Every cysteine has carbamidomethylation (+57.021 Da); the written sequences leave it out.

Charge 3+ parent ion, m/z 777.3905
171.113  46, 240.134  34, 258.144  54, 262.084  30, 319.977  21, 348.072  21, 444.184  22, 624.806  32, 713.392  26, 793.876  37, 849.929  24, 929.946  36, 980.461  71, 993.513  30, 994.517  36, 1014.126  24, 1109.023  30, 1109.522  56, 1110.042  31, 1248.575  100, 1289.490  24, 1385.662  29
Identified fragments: 1248.575 = y11; 624.806 = y11(2+); 1385.662 = y12; 849.929 = y15(2+); 929.946 = y16(2+); 980.461 = y17(2+); 1109.023 = y20(2+); 171.113 = b2; 258.144 = b3; 240.134 = b3-H2O; 262.084 = int(TC); 1109.522 = y20(2+) M+1
Peptide: IGSLTCLSIHPNADSCKELSK
Match confidence: 0.90
Chemical formula: C97H164N28O34S2
Backbone bonds with an ion: 8 of 20
From protein: NmrA-like domain-containing protein (ASPBRDRAFT_208055, A0A1L9UF33)
Location: 32-52
Protein's organism: Aspergillus brasiliensis
Order taken from the database: L7-I9, P11-K21

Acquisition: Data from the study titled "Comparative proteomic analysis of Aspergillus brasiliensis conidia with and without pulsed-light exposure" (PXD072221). The analysed material came from Aspergillus brasiliensis CBS 101740. Sample conditions: strain: CBS 101740; material: conidia; treatment: pulsed light; dose: 1.24 J/cm2. Proteolysis: trypsin. Measurements were performed with Q Exactive HF as the instrument.